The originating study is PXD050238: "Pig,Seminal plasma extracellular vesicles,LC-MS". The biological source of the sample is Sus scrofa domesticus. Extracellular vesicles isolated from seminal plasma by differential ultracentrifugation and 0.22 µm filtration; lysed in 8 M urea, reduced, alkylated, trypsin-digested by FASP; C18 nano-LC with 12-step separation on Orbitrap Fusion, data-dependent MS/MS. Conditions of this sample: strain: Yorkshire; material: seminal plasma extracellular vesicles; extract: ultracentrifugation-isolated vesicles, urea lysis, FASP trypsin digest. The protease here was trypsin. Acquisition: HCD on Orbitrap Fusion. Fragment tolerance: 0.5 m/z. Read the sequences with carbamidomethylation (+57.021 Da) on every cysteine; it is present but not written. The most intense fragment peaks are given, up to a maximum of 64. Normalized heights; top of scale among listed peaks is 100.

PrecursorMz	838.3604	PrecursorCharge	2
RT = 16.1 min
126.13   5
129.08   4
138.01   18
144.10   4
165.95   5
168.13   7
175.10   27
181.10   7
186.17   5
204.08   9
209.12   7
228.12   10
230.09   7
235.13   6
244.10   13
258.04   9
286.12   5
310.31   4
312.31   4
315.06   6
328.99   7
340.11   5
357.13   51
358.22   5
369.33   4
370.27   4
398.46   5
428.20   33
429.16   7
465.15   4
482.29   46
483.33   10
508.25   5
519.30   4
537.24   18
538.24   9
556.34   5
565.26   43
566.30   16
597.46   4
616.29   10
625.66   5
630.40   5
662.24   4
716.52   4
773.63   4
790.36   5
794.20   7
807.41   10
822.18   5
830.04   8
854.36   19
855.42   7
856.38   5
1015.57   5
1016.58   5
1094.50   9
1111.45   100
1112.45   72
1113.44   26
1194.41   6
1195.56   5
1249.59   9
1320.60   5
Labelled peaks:
m/z 175.10: y1
m/z 228.12: b2
m/z 312.31: y2
m/z 340.11: b3-NH3
m/z 357.13: b3
m/z 358.22: b3+i
m/z 369.33: y3
m/z 428.20: b4
m/z 429.16: b4+i
m/z 482.29: y4
m/z 483.33: y4+i
m/z 537.24: a5
m/z 556.34: y9(2+)
m/z 565.26: b5
m/z 566.30: b5+i
m/z 662.24: b6
m/z 822.18: b7
m/z 854.36: y7
m/z 855.42: y7+i
m/z 1094.50: y9-NH3
m/z 1111.45: y9
m/z 1112.45: y9+i
m/z 1194.41: b10
m/z 1195.56: b10+i
What it could be:
* [Acetyl]-ANEAHPCPCDIGHR, 0.99
PTMs: acetylation on the N-terminus; Elemental formula: C67H102N24O23S2; Matched intensity: 65%; Bonds covered: 10 of 13; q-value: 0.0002; Observed mass: 1674.706 Da; Residues the ladder does not order: A1-N2, P8-D10